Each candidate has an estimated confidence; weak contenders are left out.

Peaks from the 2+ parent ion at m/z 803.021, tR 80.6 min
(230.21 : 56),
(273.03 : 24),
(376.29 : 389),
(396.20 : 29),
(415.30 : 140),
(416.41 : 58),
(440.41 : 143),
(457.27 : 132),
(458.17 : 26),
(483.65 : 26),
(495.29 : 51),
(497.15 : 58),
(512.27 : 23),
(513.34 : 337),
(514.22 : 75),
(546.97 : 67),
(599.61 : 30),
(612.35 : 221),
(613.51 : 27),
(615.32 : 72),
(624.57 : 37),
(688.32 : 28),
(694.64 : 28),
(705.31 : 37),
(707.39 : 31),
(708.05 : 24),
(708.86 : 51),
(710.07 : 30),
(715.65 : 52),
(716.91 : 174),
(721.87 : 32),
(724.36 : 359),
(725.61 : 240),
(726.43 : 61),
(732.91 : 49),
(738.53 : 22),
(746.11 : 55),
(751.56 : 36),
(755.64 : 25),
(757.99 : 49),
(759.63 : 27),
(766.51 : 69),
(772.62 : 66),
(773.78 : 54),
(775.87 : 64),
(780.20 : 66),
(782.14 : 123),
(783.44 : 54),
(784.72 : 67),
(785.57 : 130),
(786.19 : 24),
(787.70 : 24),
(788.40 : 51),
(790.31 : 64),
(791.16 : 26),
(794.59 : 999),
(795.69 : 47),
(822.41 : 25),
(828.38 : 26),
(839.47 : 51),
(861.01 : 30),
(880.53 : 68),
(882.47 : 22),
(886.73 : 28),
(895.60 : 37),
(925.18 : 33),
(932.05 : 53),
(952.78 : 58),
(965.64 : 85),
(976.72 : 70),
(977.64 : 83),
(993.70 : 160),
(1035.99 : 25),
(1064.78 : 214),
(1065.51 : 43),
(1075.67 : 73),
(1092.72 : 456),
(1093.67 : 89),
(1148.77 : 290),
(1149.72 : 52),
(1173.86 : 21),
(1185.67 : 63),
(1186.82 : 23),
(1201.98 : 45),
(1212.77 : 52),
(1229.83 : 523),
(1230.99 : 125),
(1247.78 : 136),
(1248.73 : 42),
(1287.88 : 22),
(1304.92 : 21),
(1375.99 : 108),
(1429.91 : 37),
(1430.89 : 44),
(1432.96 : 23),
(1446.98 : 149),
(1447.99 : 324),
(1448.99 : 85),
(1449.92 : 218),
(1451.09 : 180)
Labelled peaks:
1229.83 → b9
1092.72 → b8
376.29 → y1
513.34 → y2
1148.77 → y8
725.61 → y4
612.35 → y3
1064.78 → a8
993.70 → b7
440.41 → b2-NH3
457.27 → b2
1230.99 → b9 13C
1093.67 → b8 13C
965.64 → a7
514.22 → y2 13C
1075.67 → b8-NH3
976.72 → b7-NH3
766.51 → b5
880.53 → b6
726.43 → y4 13C
1149.72 → y8 13C
1212.77 → b9-NH3
839.47 → y5
613.51 → y3 13C
458.17 → b2 13C
1287.88 → y9-NH3
738.53 → a5
1304.92 → y9
Plausible peptides:
1. [TMT6plex]-ARPVINIVHK[TMT6plex] [99%]
Modifications: a TMT 6/10/11-plex tag on the N-terminus and a TMT 6/10/11-plex tag on K10 | Formula: C68[13C]8H131N19[15N]2O16 | Monoisotopic mass: 1604.0292 Da | Share of listed intensity explained: 42% | Bonds covered: 7 of 9 | Taxon: Homo sapiens | Measured neutral mass: 1604.027 Da | Order not shown by the fragments: P3-I5

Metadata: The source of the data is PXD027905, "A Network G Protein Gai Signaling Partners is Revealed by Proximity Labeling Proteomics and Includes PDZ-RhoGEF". Species sampled: Homo sapiens. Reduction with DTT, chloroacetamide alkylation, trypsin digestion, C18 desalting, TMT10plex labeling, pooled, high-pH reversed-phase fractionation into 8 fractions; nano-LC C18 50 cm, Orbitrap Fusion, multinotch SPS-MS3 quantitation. Digestion protease: trypsin. Spectra were acquired by CID fragmentation; the instrument was Orbitrap Fusion. Low-resolution MS/MS; allow 0.5 m/z on fragment masses.